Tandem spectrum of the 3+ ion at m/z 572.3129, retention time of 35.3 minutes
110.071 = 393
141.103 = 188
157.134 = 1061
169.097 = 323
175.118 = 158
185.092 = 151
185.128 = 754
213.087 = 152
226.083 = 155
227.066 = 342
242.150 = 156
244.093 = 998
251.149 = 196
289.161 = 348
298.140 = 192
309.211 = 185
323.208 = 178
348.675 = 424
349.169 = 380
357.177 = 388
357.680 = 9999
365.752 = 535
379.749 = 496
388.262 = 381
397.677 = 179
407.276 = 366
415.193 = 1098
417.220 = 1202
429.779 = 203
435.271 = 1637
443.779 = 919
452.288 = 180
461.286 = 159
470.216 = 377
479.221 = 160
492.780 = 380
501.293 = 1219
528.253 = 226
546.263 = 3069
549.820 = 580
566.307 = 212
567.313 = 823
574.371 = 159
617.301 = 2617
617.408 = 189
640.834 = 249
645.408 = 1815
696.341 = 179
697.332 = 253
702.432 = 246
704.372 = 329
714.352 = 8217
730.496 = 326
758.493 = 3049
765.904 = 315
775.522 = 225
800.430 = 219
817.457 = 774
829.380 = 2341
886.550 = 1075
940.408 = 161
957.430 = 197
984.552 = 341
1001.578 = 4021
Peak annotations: 110.071 = Imm-H, 141.103 = int PA-28, 157.134 = a2, 169.097 = int PA, 175.118 = y1, 185.092 = int DP-28, 185.128 = b2, 213.087 = int DP, 242.150 = int LQ, 244.093 = int QD, 251.149 = int LH, 289.161 = y2, 298.140 = int PAE, 323.208 = b6^2, 348.675 = y6-18^2, 349.169 = y6-17^2, 357.177 = int LQD, 357.680 = y6^2, 379.749 = b7^2, 407.276 = a4, 415.193 = y7^2, 417.220 = y3, 435.271 = b4, 443.779 = b8^2, 452.288 = int PLLQ, 461.286 = int LLHP, 470.216 = y8-18^2, 479.221 = y8^2, 492.780 = b9-17^2, 501.293 = b9^2, 528.253 = y4-18, 546.263 = y4, 549.820 = b10^2, 566.307 = p-18^3, 567.313 = int PLLQD, 617.301 = y5, 640.834 = y11^2, 645.408 = b6, 696.341 = y6-18, 697.332 = y6-17, 714.352 = y6, 730.496 = a7, 758.493 = b7, 765.904 = y13^2, 829.380 = y7, 886.550 = b8, 940.408 = y8-17, 957.430 = y8, 984.552 = b9-17, 1001.578 = b9
Proposed sequence: ALLHPLLQDPAEQNR
Conf.: firm
Precursor neutral mass: 1713.917 Da
Order not fixed by the main ion series: A1-L2, L3-H4, P5-L6

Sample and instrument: Sample details: run type: standard. Spectra were acquired by HCD fragmentation. Material: synthetic peptides.